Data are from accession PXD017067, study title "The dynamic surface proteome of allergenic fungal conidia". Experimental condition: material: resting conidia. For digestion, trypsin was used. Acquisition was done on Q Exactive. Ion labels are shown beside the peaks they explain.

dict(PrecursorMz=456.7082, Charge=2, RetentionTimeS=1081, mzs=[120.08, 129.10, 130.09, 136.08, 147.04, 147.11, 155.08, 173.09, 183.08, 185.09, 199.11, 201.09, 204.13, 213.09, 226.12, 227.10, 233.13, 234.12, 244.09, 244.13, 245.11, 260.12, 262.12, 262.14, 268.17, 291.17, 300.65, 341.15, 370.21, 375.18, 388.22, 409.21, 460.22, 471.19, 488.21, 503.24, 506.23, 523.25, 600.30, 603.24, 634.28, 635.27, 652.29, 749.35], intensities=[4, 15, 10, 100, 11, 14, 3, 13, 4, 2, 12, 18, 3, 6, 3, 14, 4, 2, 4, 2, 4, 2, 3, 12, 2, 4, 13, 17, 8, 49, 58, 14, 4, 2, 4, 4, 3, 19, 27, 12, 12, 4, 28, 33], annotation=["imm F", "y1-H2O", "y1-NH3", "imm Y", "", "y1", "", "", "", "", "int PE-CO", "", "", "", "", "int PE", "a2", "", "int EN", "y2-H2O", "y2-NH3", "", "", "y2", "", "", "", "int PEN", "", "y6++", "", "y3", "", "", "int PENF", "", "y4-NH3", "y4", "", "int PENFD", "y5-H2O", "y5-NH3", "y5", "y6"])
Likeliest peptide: YPENFDK, 99%
Modifications: none; Monoisotopic mass: 911.4025 Da; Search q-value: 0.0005; Precursor neutral mass: 911.402 Da; Peptide ends: one end was not made by the enzyme